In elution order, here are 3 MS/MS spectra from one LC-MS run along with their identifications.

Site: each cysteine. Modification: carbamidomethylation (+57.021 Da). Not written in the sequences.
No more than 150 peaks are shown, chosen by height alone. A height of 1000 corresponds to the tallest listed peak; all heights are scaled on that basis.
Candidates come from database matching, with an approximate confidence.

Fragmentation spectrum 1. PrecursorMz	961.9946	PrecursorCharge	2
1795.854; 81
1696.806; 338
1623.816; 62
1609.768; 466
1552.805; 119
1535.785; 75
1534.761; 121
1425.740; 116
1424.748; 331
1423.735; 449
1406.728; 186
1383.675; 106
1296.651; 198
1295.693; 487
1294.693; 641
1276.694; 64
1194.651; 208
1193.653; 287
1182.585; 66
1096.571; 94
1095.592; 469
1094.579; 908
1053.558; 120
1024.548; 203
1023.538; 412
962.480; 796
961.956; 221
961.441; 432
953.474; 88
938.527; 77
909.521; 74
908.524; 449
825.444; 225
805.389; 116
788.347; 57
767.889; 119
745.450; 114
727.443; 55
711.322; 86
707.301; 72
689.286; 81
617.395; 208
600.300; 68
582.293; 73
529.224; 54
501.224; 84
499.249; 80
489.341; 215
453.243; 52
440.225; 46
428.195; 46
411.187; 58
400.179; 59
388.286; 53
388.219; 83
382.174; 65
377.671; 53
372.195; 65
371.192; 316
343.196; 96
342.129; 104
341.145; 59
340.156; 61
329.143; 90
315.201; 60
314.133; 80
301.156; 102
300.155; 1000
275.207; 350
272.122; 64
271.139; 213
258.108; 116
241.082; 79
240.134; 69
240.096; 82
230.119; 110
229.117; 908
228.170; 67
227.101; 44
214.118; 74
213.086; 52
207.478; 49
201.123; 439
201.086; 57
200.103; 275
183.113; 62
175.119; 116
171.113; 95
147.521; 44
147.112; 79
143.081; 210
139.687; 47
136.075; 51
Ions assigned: 147.112: y1 +K, 275.207: y2 +K, 388.286: y3 +I, 489.341: y4 +T, 617.395: y5 +Q, 745.450: y6 +Q, 908.524: y7 +Y, 1023.538: y8 +D, 1094.579: y9 +A, 1193.653: y10 +V, 1294.693: y11 +T, 1423.735: y12 +E, 229.117: b2 +VE, 300.155: b3 +A, 371.192: b4 +A, 499.249: b5 +Q, 727.443: y6-H2O, 1276.694: y11-H2O, 1406.728: y12-NH3, 1534.761: y13-NH3, 767.889: y13-NH3²⁺, 711.322: b7-H2O, 201.123: a2, 343.196: a4, 143.081: internal-AA, 171.113: internal-VA, 200.103: internal-AQ, 201.086: internal-EA, 240.096: internal-QE-H2O, 258.108: internal-QE, 271.139: internal-AAQ, 272.122: internal-EAA, 329.143: internal-AQE, 400.179: internal-EAAQ, 136.075: immonium Y, 230.119: b2+i, 301.156: b3+i, 372.195: b4+i, 909.521: y7+i, 1024.548: y8+i, 1194.651: y10+i, 1295.693: y11+i, 1424.748: y12+i, 1425.740: y12+2i
Peptide: VEAAQETVADYQQTIKK at M+1, high
Modified residues: none
Calculated mass: 1920.9793 Da
Intensity explained: 64%

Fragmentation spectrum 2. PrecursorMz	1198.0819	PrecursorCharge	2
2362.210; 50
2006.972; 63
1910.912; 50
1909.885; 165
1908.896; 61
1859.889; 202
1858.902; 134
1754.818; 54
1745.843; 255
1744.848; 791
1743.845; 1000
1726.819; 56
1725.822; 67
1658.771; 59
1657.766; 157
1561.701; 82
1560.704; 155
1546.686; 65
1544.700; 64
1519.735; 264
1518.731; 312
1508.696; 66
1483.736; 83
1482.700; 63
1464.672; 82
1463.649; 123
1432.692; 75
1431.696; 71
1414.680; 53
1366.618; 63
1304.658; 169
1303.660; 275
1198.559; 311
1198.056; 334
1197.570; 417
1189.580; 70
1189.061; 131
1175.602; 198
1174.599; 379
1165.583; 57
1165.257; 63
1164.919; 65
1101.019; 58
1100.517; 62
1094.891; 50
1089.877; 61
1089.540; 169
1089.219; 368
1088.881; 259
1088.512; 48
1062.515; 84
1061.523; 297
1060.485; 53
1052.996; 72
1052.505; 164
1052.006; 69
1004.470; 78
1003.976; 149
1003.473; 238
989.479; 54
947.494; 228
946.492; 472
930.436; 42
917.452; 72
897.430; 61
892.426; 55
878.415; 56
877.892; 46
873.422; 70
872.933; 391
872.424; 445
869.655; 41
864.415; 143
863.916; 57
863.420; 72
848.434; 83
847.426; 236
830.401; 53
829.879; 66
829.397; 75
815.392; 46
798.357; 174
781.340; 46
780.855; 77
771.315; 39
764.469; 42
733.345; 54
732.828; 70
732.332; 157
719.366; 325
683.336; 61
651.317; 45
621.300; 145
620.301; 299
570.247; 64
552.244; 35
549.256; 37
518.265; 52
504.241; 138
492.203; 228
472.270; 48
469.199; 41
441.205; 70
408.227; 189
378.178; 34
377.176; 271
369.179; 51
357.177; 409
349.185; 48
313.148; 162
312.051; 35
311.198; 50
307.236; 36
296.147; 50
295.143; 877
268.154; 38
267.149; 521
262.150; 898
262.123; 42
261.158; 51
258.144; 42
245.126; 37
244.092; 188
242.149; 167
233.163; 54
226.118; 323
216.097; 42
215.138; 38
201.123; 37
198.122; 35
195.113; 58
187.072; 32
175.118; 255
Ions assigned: 175.118: y1 +R, 262.150: y2 +S, 377.176: y3 +D, 492.203: y4 +D, 620.301: y5 +K, 719.366: y6 +V, 847.426: y7 +Q, 946.492: y8 +V, 1061.523: y9 +D, 1174.599: y10 +L, 1303.660: y11 +E, 1431.696: y12 +Q, 1518.731: y13 +S, 1743.845: y15 +PQ, 872.424: y15²⁺, 295.143: b2 +FF, 408.227: b3 +L, 651.317: b5 +QD, 245.126: y2-NH3, 1414.680: y12-NH3, 815.392: y14-NH3²⁺, 1725.822: y15-H2O, 863.420: y15-H2O²⁺, 1657.766: b14-H2O, 267.149: a2, 1189.061: p-NH3²⁺, 1197.570: p²⁺, 198.122: internal-PQ-CO, 216.097: internal-QS, 226.118: internal-PQ, 233.163: internal-FL-CO, 242.149: internal-LQ, 244.092: internal-QD, 261.158: internal-FL, 313.148: internal-PQS, 357.177: internal-LQD, 441.205: internal-PQSQ, 469.199: internal-QDPQ, 504.241: internal-FLQD, 570.247: internal-PQSQE, 683.336: internal-PQSQEL, 268.154: a2+i, 296.147: b2+i, 378.178: y3+i, 621.300: y5+i, 848.434: y7+i, 863.916: y15-H2O²⁺+i, 872.933: y15²⁺+i, 947.494: y8+i, 1175.602: y10+i, 1304.658: y11+i, 1432.692: y12+i, 1519.735: y13+i, 1658.771: b14-H2O+i, 1726.819: y15-H2O+i, 1744.848: y15+i, 1745.843: y15+2i
Peptide: FFLQDPQSQELDVQVKDDSR at M+1, high
Modified residues: none
Calculated mass: 2393.1499 Da
Intensity explained: 66%

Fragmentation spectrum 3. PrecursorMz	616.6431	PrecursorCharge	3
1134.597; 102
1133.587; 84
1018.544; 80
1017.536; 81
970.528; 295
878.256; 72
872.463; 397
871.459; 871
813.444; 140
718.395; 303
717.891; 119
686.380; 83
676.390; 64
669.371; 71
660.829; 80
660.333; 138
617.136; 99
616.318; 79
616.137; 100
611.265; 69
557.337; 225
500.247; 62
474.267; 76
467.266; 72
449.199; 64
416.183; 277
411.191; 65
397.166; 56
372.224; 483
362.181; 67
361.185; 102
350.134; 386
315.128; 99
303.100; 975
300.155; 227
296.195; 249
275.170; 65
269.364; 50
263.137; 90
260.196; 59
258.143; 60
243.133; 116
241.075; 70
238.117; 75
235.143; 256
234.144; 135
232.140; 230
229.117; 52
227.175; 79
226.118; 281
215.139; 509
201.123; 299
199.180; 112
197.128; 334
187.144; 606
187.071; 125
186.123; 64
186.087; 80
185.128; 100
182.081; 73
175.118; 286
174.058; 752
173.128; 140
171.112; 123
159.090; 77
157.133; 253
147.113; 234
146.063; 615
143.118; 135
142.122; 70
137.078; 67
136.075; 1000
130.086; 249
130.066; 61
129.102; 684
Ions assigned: 147.113: y1 +K, 275.170: y2 +Q, 372.224: y3 +P, 557.337: y5 +GK, 686.380: y6 +E, 871.459: y8 +GQ, 970.528: y9 +V, 1133.587: y10 +Y, 660.333: y12²⁺ +GE, 174.058: b1 +(+42.01)-M, 303.100: b2 +E, 416.183: b3 +L, 129.102: y1-H2O, 130.086: y1-NH3, 258.143: y2-NH3, 146.063: a1, 143.118: internal-LG-CO, 171.112: internal-LG, 186.087: internal-GQ, 186.123: internal-GK, 187.071: internal-GE, 199.180: internal-LL-CO, 215.139: internal-EL-CO, 226.118: internal-PQ, 227.175: internal-LL, 235.143: internal-YV-CO, 243.133: internal-EL, 263.137: internal-YV, 300.155: internal-LGE, 315.128: internal-GQE, 350.134: internal-GEY, 449.199: internal-GEYV, 136.075: immonium Y, 137.078: immonium Y+i, 660.829: y12²⁺+i, 872.463: y8+i, 1134.597: y10+i
Peptide: (+42.01)-MELLGEYVGQEGKPQK, very high
Modified residues: acetylation on the N-terminus
Calculated mass: 1846.9135 Da
Intensity explained: 68%

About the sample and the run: Species: Homo sapiens. Leukocyte subsets isolated from blood by positive magnetic enrichment of CD14, CD4, CD8, CD19 and CD56; quantitative proteome analysis by LC-MS/MS on a Q Exactive. Conditions of this sample: clinical group: rheumatoid arthritis; material: CD4+ T cells; treatment: tocilizumab; time: 4 months; method: LC-MS/MS Q Exactive. The enzyme used for digestion was trypsin. Fragmentation method: HCD.